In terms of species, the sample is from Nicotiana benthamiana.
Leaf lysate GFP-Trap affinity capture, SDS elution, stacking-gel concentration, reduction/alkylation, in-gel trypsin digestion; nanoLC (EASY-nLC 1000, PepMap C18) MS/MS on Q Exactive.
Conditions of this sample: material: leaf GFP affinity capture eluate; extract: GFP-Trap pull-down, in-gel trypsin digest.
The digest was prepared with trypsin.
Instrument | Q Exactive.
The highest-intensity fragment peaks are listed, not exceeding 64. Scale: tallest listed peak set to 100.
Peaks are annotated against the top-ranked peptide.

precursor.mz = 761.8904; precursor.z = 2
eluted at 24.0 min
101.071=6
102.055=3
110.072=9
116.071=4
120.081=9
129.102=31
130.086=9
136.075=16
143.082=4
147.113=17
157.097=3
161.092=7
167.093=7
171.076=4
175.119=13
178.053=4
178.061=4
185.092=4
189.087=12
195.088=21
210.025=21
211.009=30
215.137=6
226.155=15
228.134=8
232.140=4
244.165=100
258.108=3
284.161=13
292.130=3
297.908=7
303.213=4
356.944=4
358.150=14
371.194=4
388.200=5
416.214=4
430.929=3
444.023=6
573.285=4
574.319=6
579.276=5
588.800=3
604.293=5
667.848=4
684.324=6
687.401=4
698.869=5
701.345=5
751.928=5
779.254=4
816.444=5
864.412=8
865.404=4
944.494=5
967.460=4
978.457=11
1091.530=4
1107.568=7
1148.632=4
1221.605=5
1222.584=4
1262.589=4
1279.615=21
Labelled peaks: 147.113 [y1+ +K] | 244.165 [y2+ +P] | 574.319 [y5+ +SKD] | 687.401 [y6+ +I] | 816.444 [y7+ +E] | 1107.568 [y9+ +YQ] | 1221.605 [y10+ +N] | 667.848 [y11++ +L] | 189.087 [b2+ +ST] | 416.214 [b4+ +LN] | 579.276 [b5+ +Y] | 1279.615 [b11+] | 129.102 [y1-H2O+] | 130.086 [y1-NH3+] | 226.155 [y2-H2O+] | 171.076 [b2-H2O+] | 284.161 [b3-H2O+] | 1262.589 [b11-NH3+] | 161.092 [a2+] | 215.137 [int. TL] | 228.134 [int. LN] | 258.108 [int. QE] | 292.130 [int. YQ] | 371.194 [int. QEI] | 101.071 [immonium Q] | 102.055 [immonium E] | 136.075 [immonium Y]
Possible sequences:
1) STLNYQEISKDPK, high
Error: -0.8 ppm
Intensity explained: 55%
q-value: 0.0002
Stretches of unproven order: S1-T2, S9-D11